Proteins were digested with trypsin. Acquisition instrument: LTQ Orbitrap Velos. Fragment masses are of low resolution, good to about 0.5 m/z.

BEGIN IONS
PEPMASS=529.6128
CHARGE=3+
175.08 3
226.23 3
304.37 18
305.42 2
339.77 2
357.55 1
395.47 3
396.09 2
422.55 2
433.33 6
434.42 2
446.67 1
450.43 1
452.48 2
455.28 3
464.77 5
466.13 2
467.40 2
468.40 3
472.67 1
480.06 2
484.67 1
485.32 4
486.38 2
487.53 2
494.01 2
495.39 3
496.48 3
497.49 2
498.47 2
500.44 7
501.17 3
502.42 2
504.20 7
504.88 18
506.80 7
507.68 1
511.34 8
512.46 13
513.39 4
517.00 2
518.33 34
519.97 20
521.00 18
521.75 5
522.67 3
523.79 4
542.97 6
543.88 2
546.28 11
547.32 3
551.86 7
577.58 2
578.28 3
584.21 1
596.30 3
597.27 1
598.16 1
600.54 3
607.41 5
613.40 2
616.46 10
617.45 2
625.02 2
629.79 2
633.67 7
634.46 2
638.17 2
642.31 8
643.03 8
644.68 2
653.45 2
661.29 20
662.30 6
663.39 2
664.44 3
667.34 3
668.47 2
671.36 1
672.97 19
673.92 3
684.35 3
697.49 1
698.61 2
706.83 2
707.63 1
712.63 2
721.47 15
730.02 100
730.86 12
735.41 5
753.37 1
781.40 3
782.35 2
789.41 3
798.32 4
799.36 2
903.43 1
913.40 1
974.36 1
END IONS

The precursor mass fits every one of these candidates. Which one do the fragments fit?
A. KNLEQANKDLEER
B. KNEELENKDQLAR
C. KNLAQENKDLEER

Candidate A. A count of matched b and y ions gives 23 for A, 9 for B and 19 for C.

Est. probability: 0.90
Ions assigned:
175.08,y1
304.37,y2
395.47,y6^2
433.33,y3
434.42,y3+i
452.48,y7^2
485.32,b4
512.46,b9-18^2
546.28,y4
547.32,y4+i
551.86,y9^2
616.46,y10^2
661.29,y5
662.30,y5+i
672.97,y11^2
684.35,b6
730.02,y12^2
789.41,y6
798.32,b7
799.36,b7+i